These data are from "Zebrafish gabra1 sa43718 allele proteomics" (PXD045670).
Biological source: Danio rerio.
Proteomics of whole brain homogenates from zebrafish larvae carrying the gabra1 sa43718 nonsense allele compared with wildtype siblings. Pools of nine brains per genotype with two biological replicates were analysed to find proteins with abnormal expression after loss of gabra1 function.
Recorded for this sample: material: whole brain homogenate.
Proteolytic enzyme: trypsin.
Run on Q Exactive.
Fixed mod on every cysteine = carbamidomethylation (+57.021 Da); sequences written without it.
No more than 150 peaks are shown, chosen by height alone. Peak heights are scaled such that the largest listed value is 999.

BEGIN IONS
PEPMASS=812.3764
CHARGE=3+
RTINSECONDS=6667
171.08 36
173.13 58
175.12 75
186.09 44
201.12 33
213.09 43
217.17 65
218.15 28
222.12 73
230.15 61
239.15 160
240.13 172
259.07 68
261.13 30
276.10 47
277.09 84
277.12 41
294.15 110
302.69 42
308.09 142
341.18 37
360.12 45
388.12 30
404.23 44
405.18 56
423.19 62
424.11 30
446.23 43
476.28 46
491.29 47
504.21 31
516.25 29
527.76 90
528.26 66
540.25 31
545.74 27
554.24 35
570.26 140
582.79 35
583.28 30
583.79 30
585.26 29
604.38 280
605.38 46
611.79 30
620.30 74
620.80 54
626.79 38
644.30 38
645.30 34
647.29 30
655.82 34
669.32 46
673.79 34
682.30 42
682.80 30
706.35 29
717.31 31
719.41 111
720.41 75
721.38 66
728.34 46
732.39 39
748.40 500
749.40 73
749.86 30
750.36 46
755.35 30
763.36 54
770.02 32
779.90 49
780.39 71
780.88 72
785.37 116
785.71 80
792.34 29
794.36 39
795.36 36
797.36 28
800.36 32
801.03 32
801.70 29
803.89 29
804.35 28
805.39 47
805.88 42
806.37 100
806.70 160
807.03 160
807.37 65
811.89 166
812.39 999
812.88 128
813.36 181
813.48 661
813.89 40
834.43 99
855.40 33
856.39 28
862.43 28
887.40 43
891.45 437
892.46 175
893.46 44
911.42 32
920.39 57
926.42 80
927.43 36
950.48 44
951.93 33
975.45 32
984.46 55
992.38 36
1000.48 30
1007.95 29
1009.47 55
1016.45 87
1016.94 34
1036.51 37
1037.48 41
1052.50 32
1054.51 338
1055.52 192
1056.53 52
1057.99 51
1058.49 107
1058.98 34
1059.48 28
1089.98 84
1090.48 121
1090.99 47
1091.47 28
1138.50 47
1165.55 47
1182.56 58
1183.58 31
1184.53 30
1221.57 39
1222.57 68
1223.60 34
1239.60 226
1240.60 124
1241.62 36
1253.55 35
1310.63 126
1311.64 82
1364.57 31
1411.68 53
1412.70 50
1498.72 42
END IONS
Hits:
- QKFEEM(ox)QSTAGQYGDDLRSTK 99%
Mass error: +0.1 ppm
Intensity explained: 50%
Backbone bonds with an ion: 16 of 20
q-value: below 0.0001
Protein's organism: Danio rerio
Order taken from the database: Q1-K2, R18-K21
Matched peaks: 186.09 -> internal-GQ; 230.15 -> y2-H2O; 239.15 -> b2-H2O; 240.13 -> b2-NH3; 259.07 -> internal-EM(ox)-H2O; 276.10 -> internal-M(ox)Q; 277.09 -> internal-EM(ox); 277.12 -> internal-FE; 302.69 -> y5^2+; 404.23 -> b3; 405.18 -> b6^2+; 446.23 -> y8^2+; 491.29 -> y4; 504.21 -> b8-NH3^2+; 516.25 -> b4-NH3; 527.76 -> y9^2+; 528.26 -> y9^2+ isotope; 554.24 -> b9-H2O^2+; 582.79 -> y10-H2O^2+; 583.28 -> y10-H2O^2+ isotope; 604.38 -> y5; 605.38 -> y5 isotope; 611.79 -> y11-NH3^2+; 620.30 -> y11^2+; 620.80 -> y11^2+ isotope; 644.30 -> b5-H2O; 645.30 -> b5-NH3; 655.82 -> y12^2+; 682.30 -> b12-H2O^2+; 682.80 -> b12-H2O^2+ isotope; 706.35 -> y13^2+; 719.41 -> y6; 720.41 -> y6 isotope; 749.86 -> y14^2+; 750.36 -> y14^2+ isotope; 805.39 -> y15-NH3^2+; 805.88 -> y15-NH3^2+ isotope; 806.37 -> precursor-H2O^3+; 806.70 -> precursor-H2O^3+ isotope; 807.03 -> precursor-H2O^3+ 2nd isotope; 807.37 -> precursor-H2O^3+ 3rd isotope; 834.43 -> y7; 855.40 -> y16-CH4SO^2+; 887.40 -> y16^2+; 891.45 -> y8; 892.46 -> y8 isotope; 920.39 -> b7-NH3; 951.93 -> y17^2+; 1007.95 -> y18-NH3^2+; 1016.45 -> y18^2+; 1036.51 -> y9-H2O; 1037.48 -> y9-NH3; 1054.51 -> y9; 1055.52 -> y9 isotope; 1056.53 -> y9 2nd isotope; 1057.99 -> y19-CH4SO^2+; 1058.49 -> y19-CH4SO^2+ isotope; 1058.98 -> y19-CH4SO^2+ 2nd isotope; 1059.48 -> y19-CH4SO^2+ 3rd isotope; 1089.98 -> y19^2+; 1090.48 -> y19^2+ isotope; 1090.99 -> y19^2+ 2nd isotope; 1165.55 -> y10-NH3; 1182.56 -> y10; 1221.57 -> y11-H2O; 1222.57 -> y11-NH3; 1239.60 -> y11; 1240.60 -> y11 isotope; 1253.55 -> b11; 1310.63 -> y12; 1311.64 -> y12 isotope; 1364.57 -> b12-NH3; 1411.68 -> y13; 1498.72 -> y14